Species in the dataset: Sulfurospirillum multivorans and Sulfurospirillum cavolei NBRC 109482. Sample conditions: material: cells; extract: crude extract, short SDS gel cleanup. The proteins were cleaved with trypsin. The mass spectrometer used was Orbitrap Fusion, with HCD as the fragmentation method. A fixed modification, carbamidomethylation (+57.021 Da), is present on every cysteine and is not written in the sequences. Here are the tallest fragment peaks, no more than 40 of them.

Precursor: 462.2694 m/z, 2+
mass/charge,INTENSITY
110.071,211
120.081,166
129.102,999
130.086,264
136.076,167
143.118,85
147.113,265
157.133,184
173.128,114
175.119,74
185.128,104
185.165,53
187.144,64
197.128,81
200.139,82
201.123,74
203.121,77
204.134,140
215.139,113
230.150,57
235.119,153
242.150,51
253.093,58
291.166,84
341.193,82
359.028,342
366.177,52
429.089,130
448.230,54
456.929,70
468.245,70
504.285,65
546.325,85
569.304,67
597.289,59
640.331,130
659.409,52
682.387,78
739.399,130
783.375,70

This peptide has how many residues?
Length: 9 residues.

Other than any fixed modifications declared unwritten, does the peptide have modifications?
No, none to report.

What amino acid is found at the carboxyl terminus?
That is lysine (K).

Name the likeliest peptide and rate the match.
AGILHDIGK
Confidence in the match: probable
Alternatives: AGLLHDIGK - outside chance
Leucine and isoleucine cannot be told apart here.

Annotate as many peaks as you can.
y1: 147.11
y2: 204.13
y5: 569.30
y6: 682.39
b3: 242.15
y1-H2O: 129.10
y1-NH3: 130.09
int. LHD: 366.18
imm H: 110.07

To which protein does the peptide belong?
Ribonuclease Y (rny, A0A2D3WBG3, Sulfurospirillum cavolei), residues 362 to 370; the same sequence is also encoded elsewhere (other genes: 2).

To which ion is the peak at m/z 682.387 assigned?
m/z 682.387: y6, the last 6 residues (LHDIGK), charge 1+.

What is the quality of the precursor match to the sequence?
Compared with the calculated m/z (462.2691), the error amounts to +0.7 ppm.